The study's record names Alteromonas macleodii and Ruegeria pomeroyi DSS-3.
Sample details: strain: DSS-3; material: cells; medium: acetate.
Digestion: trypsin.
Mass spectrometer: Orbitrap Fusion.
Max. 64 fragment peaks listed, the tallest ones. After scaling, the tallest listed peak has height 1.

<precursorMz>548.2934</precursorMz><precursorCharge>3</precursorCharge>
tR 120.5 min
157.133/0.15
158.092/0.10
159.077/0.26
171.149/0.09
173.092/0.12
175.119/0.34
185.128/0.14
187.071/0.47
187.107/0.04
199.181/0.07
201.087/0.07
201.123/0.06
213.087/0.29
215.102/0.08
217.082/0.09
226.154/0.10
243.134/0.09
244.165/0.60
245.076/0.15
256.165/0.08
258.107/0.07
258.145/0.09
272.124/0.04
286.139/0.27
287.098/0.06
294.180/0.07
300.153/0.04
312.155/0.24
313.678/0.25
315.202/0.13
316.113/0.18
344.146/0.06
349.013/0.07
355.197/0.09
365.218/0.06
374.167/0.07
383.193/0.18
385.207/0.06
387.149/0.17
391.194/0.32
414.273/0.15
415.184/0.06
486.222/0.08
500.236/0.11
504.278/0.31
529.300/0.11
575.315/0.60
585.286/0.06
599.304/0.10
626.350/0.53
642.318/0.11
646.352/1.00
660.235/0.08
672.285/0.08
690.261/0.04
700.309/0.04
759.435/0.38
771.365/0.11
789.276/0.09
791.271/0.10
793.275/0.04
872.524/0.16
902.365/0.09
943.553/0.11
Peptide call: GEVVDEAALIAALSER [almost certain]
Modifications: none
Calculated monoisotopic mass: 1641.8574 Da
Error: +0.6 ppm
Intensity explained: 59%
Protein match: D-isomer specific 2-hydroxyacid dehydrogenase family protein (SPO0913, Q5LUY9)
Location: 237-252
Taxon: Ruegeria pomeroyi
Order not fixed by the main ion series: G1-E2, E6-A7, S14-E15
Peak labels:
646.35,y6
575.32,y5
187.07,b2
759.44,y7
175.12,y1
391.19,y3
504.28,y4
286.14,b3
159.08,a2
316.11,int(DEA)
387.15,int(DEAA)
872.52,y8
245.08,int(DE)
157.13,int(AL-CO)
185.13,int(AL)
173.09,int(EA-CO)
500.24,b5
943.55,y9
158.09,y1-NH3
217.08,int(SE)
258.15,a3
215.10,int(VD)
256.17,int(AAL)
374.17,y3-NH3
201.09,int(EA)
201.12,int(LS)
344.15,int(VDE)
385.21,b4
415.18,int(VDEA)
272.12,int(EAA)
700.31,b7
187.11,int(VD-CO)